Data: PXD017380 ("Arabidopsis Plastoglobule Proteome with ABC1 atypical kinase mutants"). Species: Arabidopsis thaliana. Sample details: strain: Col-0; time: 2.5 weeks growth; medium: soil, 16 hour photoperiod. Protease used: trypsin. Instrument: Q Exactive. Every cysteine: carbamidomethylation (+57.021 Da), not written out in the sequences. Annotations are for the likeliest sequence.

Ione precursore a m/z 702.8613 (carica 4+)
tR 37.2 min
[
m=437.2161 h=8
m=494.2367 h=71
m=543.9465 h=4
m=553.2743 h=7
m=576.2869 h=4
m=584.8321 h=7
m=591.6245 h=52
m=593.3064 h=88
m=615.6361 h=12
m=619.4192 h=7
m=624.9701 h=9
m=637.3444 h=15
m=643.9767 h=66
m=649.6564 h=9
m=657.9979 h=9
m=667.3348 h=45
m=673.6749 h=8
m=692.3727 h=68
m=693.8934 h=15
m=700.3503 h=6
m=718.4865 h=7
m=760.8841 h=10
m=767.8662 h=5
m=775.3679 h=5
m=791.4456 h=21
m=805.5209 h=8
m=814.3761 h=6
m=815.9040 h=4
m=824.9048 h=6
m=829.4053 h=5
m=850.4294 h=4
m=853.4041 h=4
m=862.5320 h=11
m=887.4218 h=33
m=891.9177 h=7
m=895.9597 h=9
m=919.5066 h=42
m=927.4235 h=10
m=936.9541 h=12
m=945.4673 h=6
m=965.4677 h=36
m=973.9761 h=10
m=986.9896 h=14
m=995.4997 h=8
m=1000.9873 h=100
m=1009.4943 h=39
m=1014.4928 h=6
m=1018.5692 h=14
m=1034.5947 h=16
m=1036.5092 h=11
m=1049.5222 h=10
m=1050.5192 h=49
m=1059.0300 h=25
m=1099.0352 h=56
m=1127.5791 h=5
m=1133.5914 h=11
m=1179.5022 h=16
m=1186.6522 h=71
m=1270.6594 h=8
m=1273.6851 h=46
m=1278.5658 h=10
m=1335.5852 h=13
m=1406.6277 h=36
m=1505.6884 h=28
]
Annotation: 1000.9873 -> b(18)-NH3^2 | 593.3064 -> y(5) | 494.2367 -> y(4) | 692.3727 -> y(6) | 1099.0352 -> y(20)^2 | 1050.5192 -> y(19)^2 | 919.5066 -> y(9) | 1009.4943 -> b(18)^2 | 965.4677 -> b(17)-NH3^2 | 887.4218 -> b(15)-NH3^2 | 1059.0300 -> b(19)^2 | 791.4456 -> y(7) | 1018.5692 -> y(10) | 936.9541 -> b(16)-NH3^2 | 1133.5914 -> y(11) | 973.9761 -> b(17)^2 | 760.8841 -> b(13)-H2O^2 | 649.6564 -> b(17)^3 | 1270.6594 -> y(12) | 437.2161 -> y(3) | 891.9177 -> y(16)^2 | 945.4673 -> b(16)^2 | 829.4053 -> b(14)-H2O^2 | 576.2869 -> y(5)-NH3
Possible peptides:
1) QIELKPGFLMEHDHDVGAVVVGFDR (prob. 99%)
Modifications: none
Precursor error: +3.4 ppm
Bond coverage: 13 of 24
Precursor neutral mass: 2807.416 Da
Residues the ladder does not order: Q1-K5, G7-L9, M10-D13, F23-R25